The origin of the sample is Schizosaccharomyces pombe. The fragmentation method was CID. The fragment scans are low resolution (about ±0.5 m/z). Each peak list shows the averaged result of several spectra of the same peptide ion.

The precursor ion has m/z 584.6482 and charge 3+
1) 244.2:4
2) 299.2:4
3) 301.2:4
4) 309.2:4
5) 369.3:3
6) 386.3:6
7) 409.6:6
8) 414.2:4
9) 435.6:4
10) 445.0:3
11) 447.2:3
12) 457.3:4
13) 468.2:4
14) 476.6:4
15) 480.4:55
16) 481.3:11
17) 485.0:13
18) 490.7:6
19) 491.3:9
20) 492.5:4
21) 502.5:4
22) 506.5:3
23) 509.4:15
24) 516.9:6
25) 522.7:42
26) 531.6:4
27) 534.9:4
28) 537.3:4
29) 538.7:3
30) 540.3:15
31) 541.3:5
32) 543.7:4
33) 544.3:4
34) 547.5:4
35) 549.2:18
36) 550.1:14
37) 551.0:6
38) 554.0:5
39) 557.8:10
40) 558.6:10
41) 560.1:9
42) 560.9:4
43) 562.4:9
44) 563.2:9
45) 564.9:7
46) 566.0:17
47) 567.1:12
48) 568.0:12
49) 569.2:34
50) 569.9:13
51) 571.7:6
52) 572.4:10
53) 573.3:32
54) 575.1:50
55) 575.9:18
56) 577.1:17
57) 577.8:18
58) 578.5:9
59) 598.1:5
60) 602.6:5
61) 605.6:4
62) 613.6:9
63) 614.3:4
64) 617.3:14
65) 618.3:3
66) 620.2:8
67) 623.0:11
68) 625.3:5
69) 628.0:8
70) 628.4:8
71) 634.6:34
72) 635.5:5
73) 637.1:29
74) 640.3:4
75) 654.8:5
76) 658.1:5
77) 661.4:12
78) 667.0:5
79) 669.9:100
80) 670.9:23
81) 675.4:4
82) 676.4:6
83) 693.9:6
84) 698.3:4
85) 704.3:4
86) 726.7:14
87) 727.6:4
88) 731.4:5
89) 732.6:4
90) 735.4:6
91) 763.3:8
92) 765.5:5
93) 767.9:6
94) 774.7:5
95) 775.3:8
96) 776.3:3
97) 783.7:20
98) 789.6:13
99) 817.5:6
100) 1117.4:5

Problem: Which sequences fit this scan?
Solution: GENIAIHSLSIHPAHR 0.99

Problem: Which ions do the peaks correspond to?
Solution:
* 669.9 = y12^2
* 480.4 = y4
* 522.7 = y14^3
* 634.6 = y11^2
* 637.1 = b12^2
* 783.7 = y14^2
* 577.8 = y10^2
* 566.0 = y15^3
* 509.4 = y9^2
* 617.3 = y5
* 726.7 = y13^2
* 789.6 = b15^2
* 485.0 = b5 or y13^3
* 481.3 = y4 isotope
* 628.0 = b12-H2O^2
* 735.4 = b7
* 817.5 = y7
* 301.2 = b3
* 414.2 = b4
* 618.3 = y5 isotope

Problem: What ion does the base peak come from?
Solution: The identity of the m/z 669.9 peak is y12^2: the last 12 residues (AIHSLSIHPAHR), charge 2+.

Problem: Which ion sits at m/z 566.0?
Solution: What appears at m/z 566.0 is y15^3, namely the last 15 residues (ENIAIHSLSIHPAHR), charge 3+.

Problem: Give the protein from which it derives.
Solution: Uncharacterized N-acetyltransferase C9.02c (SPAC9.02c, Q9UT25), residues 84 to 99.